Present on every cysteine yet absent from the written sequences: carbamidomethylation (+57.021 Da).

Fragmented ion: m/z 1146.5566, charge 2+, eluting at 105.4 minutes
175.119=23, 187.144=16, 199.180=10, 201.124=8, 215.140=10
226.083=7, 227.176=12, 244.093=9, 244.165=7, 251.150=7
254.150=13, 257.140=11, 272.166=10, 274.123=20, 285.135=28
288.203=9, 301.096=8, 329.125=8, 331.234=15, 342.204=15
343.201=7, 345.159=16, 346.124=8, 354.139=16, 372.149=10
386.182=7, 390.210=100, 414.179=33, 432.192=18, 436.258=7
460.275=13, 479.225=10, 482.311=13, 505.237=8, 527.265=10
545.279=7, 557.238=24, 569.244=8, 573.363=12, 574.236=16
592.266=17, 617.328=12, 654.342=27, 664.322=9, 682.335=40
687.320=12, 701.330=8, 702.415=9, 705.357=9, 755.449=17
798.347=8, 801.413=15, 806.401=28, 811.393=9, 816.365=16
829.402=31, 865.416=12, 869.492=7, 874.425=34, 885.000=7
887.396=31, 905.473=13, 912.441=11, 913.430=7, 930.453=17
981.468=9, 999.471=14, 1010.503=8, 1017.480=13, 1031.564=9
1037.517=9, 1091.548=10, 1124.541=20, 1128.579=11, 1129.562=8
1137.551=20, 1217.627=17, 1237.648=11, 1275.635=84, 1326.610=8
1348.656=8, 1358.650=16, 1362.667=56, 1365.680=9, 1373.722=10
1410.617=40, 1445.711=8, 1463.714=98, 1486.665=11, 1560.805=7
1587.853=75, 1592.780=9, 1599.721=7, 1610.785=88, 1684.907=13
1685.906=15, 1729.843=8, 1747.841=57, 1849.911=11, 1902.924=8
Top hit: LCASIHFTSPSWVTLSDGTGR, 99%
Mods: only the fixed ones
Chemical formula: C100H154N28O32S
Theoretical neutral mass: 2291.1005 Da
Matched intensity: 59%
Bond coverage: 16 of 20
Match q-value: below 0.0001
Protein match: NudC domain-containing protein 1 (Nudcd1, Q6PIP5)
Protein's organism: Mus musculus
Residues whose order the peaks leave open: L1-C2, P10-S11, G18-G20
Marked peaks: 175.119 y1 +R, 390.210 y4 +GTG, 505.237 y5 +D, 592.266 y6 +S, 705.357 y7 +L, 806.401 y8 +T, 905.473 y9 +V, 1091.548 y10 +W, 1275.635 y12 +PS, 1362.667 y13 +S, 1463.714 y14 +T, 1610.785 y15 +F, 1747.841 y16 +H, 874.425 y16++, 274.123 b2 +LC, 345.159 b3 +A, 432.192 b4 +S, 545.279 b5 +I, 682.335 b6 +H, 829.402 b7 +F, 930.453 b8 +T, 1017.480 b9 +S, 1902.924 b17, 1445.711 y14-H2O, 1592.780 y15-H2O, 1729.843 y16-H2O, 865.416 y16-H2O++, 414.179 b4-H2O, 527.265 b5-H2O, 664.322 b6-H2O, 811.393 b7-H2O, 912.441 b8-H2O, 999.471 b9-H2O, 654.342 a6, 801.413 a7, 1137.551 precursor-H2O++, 187.144 internal-TL-CO, 201.124 internal-SI, 215.140 internal-TL, 251.150 internal-IH, 257.140 internal-HF-CO, 285.135 internal-HF, 386.182 internal-HFT

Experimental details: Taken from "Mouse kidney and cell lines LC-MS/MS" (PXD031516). Organism(s): Mus musculus. Experimental condition: genotype: wild type. Proteolysis: trypsin. MS/MS fragmentation: HCD.